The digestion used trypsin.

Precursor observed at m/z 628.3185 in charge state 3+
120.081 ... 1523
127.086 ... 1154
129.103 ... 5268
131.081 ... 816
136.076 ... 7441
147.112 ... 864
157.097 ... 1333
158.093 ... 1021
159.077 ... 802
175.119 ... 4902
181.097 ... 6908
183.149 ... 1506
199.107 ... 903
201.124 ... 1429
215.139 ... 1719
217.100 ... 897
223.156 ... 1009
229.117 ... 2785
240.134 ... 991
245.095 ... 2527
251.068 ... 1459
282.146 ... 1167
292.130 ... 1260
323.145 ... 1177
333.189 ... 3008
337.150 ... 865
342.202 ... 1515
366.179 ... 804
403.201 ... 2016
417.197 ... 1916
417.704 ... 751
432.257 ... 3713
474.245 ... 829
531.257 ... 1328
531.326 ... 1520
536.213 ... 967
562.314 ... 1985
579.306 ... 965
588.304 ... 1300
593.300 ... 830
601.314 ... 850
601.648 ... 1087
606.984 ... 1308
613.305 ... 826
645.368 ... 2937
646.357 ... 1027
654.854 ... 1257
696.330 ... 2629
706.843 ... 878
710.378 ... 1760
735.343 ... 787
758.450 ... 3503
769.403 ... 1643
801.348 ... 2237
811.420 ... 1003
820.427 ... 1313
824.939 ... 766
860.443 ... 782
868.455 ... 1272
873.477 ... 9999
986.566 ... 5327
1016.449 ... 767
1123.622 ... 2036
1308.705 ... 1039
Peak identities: 175.119 [y1 +R], 333.189 [y3 +SA], 432.257 [y4 +V], 531.326 [y5 +V], 645.368 [y6 +N], 758.450 [y7 +L], 873.477 [y8 +D], 986.566 [y9 +I], 1123.622 [y10 +H], 562.314 [y10 2+], 1308.705 [y12 +GQ], 654.854 [y12 2+], 769.403 [y14 2+ +TQ], 868.455 [y16 2+ +PT], 579.306 [y16 3+], 245.095 [b2 +M(ox)P], 158.093 [y1-NH3], 710.378 [y13-NH3 2+], 811.420 [y15-NH3 2+], 181.097 [b2-CH4SO], 282.146 [b3-CH4SO], 696.330 [b7-CH4SO], 217.100 [a2], 606.984 [p-CH4SO 3+], 131.081 [int. SA-CO], 159.077 [int. SA], 199.107 [int. PT], 201.124 [int. ID-CO], 229.117 [int. ID], 323.145 [int. GQH], 342.202 [int. IDL], 366.179 [int. HID]
Candidate: M(ox)PTTQGQHIDLNVVSAR (near certain)
Mods: oxidation on M1; Calculated monoisotopic mass: 1881.9367 Da; Error: -1.6 ppm; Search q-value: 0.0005; Taxon: Echinicola pacifica; Precursor neutral mass: 1881.934 Da; Stretches of unproven order: T4-Q5, G6-Q7, S15-A16